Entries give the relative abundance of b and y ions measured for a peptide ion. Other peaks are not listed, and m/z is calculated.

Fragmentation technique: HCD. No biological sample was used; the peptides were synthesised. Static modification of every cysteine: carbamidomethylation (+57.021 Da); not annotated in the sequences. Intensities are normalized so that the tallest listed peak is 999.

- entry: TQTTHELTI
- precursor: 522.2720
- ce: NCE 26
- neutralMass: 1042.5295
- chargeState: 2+
132.10/703 "y1"|230.11/760 "b2"|233.15/979 "y2"|349.66/102 "b6^2+"|406.20/237 "b7^2+"|456.72/450 "b8^2+"|471.75/61 "y8^2+"|698.31/318 "b6"
811.39/999 "b7"|814.43/885 "y7"|912.44/738 "b8"
END

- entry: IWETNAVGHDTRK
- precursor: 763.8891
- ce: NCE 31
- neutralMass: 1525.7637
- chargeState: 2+
147.11/29 "y1"|300.17/723 "b2"|303.21/34 "y2"|404.26/769 "y3"|406.72/12 "y7^2+"|429.21/208 "b3"|442.24/21 "y8^2+"|499.26/51 "y9^2+"
519.29/157 "y4"|530.26/64 "b4"|549.79/335 "y10^2+"|614.31/383 "y11^2+"|644.30/26 "b5"|656.35/190 "y5"|690.84/110 "b12^2+"|707.35/734 "y12^2+"
713.37/999 "y6"|715.34/150 "b6"|812.44/528 "y7"|814.41/50 "b7"|871.43/15 "b8"|883.47/333 "y8"|997.52/360 "y9"|1008.49/49 "b9"
1098.57/539 "y10"|1123.52/193 "b10"|1227.61/727 "y11"|1413.69/34 "y12"
END

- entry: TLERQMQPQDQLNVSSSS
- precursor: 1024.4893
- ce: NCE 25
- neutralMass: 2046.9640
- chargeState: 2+
193.08/13 "y2"|280.11/9 "y3"|367.15/87 "y4"|466.21/61 "y5"|500.28/16 "b4"|580.26/103 "y6"|628.34/33 "b5"|678.32/16 "b11^2+"
693.34/42 "y7"|734.86/77 "b12^2+"|759.38/157 "b6"|791.89/183 "b13^2+"|821.40/38 "y8"|841.42/746 "b14^2+"|884.94/137 "b15^2+"|887.44/999 "b7"
917.42/18 "y16^2+"|928.45/63 "b16^2+"|936.43/15 "y9"|971.97/65 "b17^2+"|1112.55/84 "b9"|1161.54/503 "y11"|1227.58/82 "b10"|1289.60/35 "y12"
1355.64/60 "b11"|1468.72/97 "b12"|1582.76/40 "b13"
END